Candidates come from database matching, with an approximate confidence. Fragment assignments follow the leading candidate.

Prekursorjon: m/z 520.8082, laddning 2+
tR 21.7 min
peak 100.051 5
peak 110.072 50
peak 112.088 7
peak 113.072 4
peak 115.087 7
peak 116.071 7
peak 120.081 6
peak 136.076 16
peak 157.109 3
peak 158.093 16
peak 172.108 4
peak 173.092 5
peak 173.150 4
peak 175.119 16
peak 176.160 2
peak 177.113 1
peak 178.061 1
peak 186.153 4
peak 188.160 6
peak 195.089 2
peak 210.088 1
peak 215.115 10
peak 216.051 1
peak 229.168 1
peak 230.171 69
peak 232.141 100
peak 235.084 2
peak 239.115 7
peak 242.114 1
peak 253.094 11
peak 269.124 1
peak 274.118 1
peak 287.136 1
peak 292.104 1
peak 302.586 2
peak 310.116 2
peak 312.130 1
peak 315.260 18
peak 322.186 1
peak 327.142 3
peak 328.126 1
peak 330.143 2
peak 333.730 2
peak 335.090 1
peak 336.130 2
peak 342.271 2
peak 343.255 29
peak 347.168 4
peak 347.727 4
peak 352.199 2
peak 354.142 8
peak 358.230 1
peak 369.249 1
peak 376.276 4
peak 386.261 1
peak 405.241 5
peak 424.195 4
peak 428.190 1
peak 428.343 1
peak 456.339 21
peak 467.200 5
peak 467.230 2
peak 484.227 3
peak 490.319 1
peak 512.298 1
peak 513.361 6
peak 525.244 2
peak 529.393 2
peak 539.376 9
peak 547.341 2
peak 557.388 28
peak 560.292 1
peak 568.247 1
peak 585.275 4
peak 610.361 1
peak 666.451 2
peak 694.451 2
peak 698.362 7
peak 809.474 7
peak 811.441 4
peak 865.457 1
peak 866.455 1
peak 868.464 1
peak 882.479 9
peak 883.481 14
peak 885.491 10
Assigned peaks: H immonium 110.072; R-NH3 immonium 112.088; y1-H2O 157.109; y1-NH3 158.093; y1 175.119; y2-NH3 215.115; intact tag 230.171; y2 232.141; TH internal 239.115; HN[Deamidated] internal 253.094; HN[Deamidated]G internal 310.116; a1 315.260; y3-NH3 330.143; THN[Deamidated]-H2O internal 336.130; b1 343.255; y3 347.168; b4²⁺ 347.727; LTH internal 352.199; THN[Deamidated] internal 354.142; b5²⁺ 405.241; a2 428.343; b2 456.339; y4-NH3 467.200; y4 484.227; precursor-NH3²⁺ 512.298; a3 529.393; b3-H2O 539.376; b3 557.388; y5-NH3 568.247; y5 585.275; a4 666.451; b4 694.451; y6 698.362; b5 809.474
Sequence: [TMT6plex]-ILTHN[Deamidated]GR (99%)
Monoisotopic mass: 1039.5977 Da; Precursor error: +3.9 ppm; Bond coverage: 6 of 6; Observed mass: 1039.602 Da

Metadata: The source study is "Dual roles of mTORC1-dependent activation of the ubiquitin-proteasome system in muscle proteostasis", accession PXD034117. Source organism: Mus musculus. The sample: material: skeletal muscle. Peptides were produced with trypsin as the protease. Note that the instrument was Q Exactive HF.